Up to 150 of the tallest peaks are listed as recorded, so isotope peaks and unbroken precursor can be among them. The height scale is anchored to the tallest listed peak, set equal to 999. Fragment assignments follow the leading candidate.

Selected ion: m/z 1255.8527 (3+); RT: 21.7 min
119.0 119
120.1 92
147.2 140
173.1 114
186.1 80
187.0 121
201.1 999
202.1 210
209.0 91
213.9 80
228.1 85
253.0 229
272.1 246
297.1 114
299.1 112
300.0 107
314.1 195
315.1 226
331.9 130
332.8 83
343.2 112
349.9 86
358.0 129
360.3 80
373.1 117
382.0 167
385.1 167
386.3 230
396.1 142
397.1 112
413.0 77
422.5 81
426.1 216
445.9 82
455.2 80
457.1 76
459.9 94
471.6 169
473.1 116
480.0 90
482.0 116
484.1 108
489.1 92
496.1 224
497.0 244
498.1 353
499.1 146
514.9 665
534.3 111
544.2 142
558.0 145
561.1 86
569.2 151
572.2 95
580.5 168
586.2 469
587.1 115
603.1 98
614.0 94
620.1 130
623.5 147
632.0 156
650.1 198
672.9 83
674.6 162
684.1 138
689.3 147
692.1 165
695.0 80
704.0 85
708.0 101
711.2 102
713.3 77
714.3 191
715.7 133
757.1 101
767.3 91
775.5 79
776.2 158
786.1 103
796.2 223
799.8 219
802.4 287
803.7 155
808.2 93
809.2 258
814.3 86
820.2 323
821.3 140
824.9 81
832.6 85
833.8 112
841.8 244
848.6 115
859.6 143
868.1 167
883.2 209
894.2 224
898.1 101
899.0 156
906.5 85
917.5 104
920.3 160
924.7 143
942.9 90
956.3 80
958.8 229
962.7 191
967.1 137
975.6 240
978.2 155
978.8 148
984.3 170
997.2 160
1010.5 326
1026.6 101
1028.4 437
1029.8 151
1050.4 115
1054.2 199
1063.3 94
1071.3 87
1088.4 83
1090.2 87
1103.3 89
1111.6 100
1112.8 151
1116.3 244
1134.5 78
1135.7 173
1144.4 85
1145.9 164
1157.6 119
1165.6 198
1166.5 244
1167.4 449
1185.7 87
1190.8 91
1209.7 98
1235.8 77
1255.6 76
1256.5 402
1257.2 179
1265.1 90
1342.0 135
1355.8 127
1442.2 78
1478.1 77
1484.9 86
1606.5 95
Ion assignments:
ion	m/z
b2	201.1
y8^2	514.9
b6	586.2
y8	1028.4
y8-H2O	1010.5
y6	802.4
b3	272.1
y18^2	1054.2
b7	714.3
b6-NH3	569.2
y1	147.2
y23^2	1355.8
b6 isotope	587.1
a2	173.1
y19^2	1111.6
imm. F	120.1
y12^2	775.5
Assignment: AEAENAQVAGDDDEEDGADQEGMQFDPEKEFNHK
Certainty: 90%
Calculated monoisotopic mass: 3764.5293 Da | Precursor mass error: +1.9 ppm | Matched intensity: 20% | Bond coverage: 11 of 33 | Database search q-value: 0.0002 | Organism: Drosophila melanogaster | Neutral mass: 3764.536 Da | Residues the ladder does not order: A1-E2, E4-A6, V8-D11, D12-E15, G17-G22, M23-D26, P27-E28, K29-H33

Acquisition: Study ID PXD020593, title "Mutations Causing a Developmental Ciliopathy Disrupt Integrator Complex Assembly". Species listed for the study: Drosophila melanogaster and Homo sapiens. Experimental condition: strain: S2. Peptides were produced with trypsin as the protease. Instrument: Orbitrap Fusion. The fragment scans are low resolution (about ±0.5 m/z).